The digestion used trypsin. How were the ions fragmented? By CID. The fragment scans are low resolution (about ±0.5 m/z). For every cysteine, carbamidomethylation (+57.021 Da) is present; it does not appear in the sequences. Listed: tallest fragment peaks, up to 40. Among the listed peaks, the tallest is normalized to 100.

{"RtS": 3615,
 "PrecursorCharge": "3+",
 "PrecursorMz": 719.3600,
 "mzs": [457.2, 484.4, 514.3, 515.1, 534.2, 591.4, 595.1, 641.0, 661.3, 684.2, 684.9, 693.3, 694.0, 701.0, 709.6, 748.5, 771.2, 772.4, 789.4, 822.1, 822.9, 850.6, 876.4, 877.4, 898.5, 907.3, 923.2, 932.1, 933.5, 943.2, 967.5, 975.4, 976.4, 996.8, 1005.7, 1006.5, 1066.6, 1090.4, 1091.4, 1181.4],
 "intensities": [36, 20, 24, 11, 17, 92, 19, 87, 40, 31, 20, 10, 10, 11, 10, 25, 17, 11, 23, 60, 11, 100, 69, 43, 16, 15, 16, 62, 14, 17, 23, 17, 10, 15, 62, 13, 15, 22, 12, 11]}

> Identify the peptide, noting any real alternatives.
AAEAGGDKAPVVDVSQFGYFK
Probability correct: 99%

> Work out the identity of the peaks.
y3 or b6 457.2
b11^2 484.4
y4 514.3
b12^2 534.2
b13^2 591.4
b14^2 641.0
y5 661.3
b15^2 684.2
y12^2 693.3
b16^2 748.5
y6 789.4
b17^2 822.1
y15^2 or b18^2 850.6
y7 876.4
y7 13C 877.4
y17-18^2 898.5
b19^2 932.1
y18^2 943.2
b11 967.5
y8 975.4
y8 13C 976.4
b20^2 1005.7
b12 1066.6
y9 1090.4
y9 13C 1091.4
b13 1181.4